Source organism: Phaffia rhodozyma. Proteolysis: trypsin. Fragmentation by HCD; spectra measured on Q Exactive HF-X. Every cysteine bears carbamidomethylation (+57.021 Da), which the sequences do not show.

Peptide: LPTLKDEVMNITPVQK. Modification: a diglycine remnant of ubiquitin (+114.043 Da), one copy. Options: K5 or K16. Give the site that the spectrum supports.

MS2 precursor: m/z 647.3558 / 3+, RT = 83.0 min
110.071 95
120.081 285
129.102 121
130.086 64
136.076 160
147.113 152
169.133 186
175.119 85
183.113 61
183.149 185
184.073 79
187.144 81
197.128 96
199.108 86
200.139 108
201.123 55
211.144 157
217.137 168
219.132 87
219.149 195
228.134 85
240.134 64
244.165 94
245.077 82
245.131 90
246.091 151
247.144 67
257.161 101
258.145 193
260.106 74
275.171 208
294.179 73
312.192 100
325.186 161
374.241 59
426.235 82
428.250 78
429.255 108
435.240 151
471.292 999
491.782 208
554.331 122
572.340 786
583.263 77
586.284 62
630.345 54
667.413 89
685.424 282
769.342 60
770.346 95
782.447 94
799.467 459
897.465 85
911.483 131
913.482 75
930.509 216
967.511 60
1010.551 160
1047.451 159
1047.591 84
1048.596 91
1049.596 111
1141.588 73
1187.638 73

The peptide is LPTLK[GG]DEVMNITPVQK, with the modification on K5. The fragment evidence, y4 at 471.292, y5 at 572.340 and y6 at 685.424, agrees with K5 but not with K16.

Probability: 99%
Ion assignments: 147.113 y1 +K, 275.171 y2 +Q, 374.241 y3 +V, 471.292 y4 +P, 572.340 y5 +T, 685.424 y6 +I, 799.467 y7 +N, 930.509 y8 +M, 211.144 b2 +LP, 312.192 b3 +T, 667.413 b5 +LK[GG], 782.447 b6 +D, 911.483 b7 +E, 1010.551 b8 +V, 1141.588 b9 +M, 129.102 y1-18, 130.086 y1-17, 257.161 y2-18, 258.145 y2-17, 554.331 y5-18, 913.482 y8-17, 294.179 b3-18, 183.149 a2, 169.133 int(PV-28), 197.128 int(PV), 199.108 int(PT), 200.139 int(NI-28), 228.134 int(NI), 245.077 int(DE), 246.091 int(MN), 325.186 int(PVQ), 426.235 int(NITP), 586.284 int(K[GG]DEV)